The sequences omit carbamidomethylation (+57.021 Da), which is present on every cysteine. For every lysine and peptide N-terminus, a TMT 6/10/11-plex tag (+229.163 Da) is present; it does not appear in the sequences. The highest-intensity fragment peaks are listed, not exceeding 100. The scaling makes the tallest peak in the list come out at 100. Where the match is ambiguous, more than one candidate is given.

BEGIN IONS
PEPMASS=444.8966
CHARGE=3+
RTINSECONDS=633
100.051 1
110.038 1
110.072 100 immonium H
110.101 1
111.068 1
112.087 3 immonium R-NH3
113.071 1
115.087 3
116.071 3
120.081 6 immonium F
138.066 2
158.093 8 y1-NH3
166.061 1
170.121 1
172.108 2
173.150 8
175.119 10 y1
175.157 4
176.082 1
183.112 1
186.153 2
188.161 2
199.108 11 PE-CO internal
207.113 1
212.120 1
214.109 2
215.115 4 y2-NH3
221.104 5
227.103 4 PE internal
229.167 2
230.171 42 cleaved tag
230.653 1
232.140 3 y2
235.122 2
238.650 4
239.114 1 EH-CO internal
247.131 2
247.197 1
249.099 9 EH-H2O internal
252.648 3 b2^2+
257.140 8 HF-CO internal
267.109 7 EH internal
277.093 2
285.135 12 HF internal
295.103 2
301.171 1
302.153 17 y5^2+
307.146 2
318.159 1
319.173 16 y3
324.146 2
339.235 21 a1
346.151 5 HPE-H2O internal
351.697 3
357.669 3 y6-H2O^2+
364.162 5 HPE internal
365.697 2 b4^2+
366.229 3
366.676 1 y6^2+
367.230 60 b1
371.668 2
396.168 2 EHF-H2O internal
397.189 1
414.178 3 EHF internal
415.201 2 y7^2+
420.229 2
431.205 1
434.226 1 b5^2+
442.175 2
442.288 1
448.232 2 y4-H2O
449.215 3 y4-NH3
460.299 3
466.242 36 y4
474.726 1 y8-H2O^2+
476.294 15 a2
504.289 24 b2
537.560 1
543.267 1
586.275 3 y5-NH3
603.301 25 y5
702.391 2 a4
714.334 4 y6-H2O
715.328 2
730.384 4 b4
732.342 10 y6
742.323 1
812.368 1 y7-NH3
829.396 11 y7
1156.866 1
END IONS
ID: HHPEHFSGR, confident
Elemental formula: C56[13C]4H86N19[15N]O15 | Monoisotopic mass: 1331.6686 Da | Mass error: -0.5 ppm | Explained intensity: 85% | Stretches of unproven order: none

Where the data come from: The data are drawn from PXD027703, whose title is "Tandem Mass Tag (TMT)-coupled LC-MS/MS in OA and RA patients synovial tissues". Source species: Homo sapiens. The proteins underwent trypsin digestion. The instrument in this experiment was Q Exactive; ions were fragmented by HCD.